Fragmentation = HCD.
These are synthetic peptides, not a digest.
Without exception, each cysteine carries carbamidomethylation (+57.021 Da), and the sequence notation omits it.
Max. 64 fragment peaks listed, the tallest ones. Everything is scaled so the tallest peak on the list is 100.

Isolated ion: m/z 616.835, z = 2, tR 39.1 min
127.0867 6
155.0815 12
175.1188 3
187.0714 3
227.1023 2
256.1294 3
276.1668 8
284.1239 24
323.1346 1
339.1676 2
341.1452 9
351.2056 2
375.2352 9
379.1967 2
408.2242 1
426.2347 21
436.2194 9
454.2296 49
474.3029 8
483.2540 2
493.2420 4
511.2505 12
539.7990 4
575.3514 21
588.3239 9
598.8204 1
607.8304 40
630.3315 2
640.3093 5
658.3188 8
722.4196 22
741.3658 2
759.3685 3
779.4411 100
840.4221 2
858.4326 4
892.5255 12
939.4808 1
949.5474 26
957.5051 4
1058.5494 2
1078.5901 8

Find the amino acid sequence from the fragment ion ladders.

Neutral mass 1231.655 Da (precursor m/z 616.835, 2+).

The y-ion series, read from the C-terminus, with a start of 19.018 (water plus a proton):
y1 175.1188: +156.1010 = R
y2 276.1668: +101.0480 = T
y3 375.2352: +99.0684 = V
y4 474.3029: +99.0677 = V
y5 575.3514: +101.0485 = T
y6 722.4196: +147.0682 = F
y7 779.4411: +57.0215 = G
y8 892.5255: +113.0844 = L/I
y9 949.5474: +57.0219 = G
y10 1078.5901: +129.0427 = E
Going from the last y ion to the whole peptide (MH+): 154.07 = a gap consistent with G + P

b series, reading in from the N-terminus, initial value a proton (1.007):
b2 155.0815: +154.0742 = a gap consistent with G + P
b3 284.1239: +129.0424 = E
b4 341.1452: +57.0213 = G
b5 454.2296: +113.0844 = L/I
b6 511.2505: +57.0209 = G
b7 658.3188: +147.0683 = F
b8 759.3685: +101.0497 = T
b9 858.4326: +99.0641 = V
b10 957.5051: +99.0725 = V
b11 1058.5494: +101.0443 = T
From the last b ion to the whole peptide (MH+ - H2O): 156.10 = R

Combined: [154.0742 Da]EGLGFTVVTR. These steps give only the mass of each gap. Leu and Ile weigh the same, so both are written L.

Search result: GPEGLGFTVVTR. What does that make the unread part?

154.0742: GP, 154.074 by calculation
Peptide mass: 1231.656 Da (calculated).

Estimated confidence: 0.99
Ion assignments:
a2	127.0867
b2	155.0815
y1	175.1188
internal-EG	187.0714
internal-PE	227.1023
a3	256.1294
y2	276.1668
b3	284.1239
b4-H2O	323.1346
b4	341.1452
y3	375.2352
a5	426.2347
b5-H2O	436.2194
b5	454.2296
y4	474.3029
a6	483.2540
b6-H2O	493.2420
b6	511.2505
y10²⁺	539.7990
y5	575.3514
y11²⁺	588.3239
prec-H2O²⁺	607.8304
b7-H2O	640.3093
b7	658.3188
y6	722.4196
b8	759.3685
y7	779.4411
b9-H2O	840.4221
b9	858.4326
y8	892.5255
y9	949.5474
b10	957.5051
b11	1058.5494
y10	1078.5901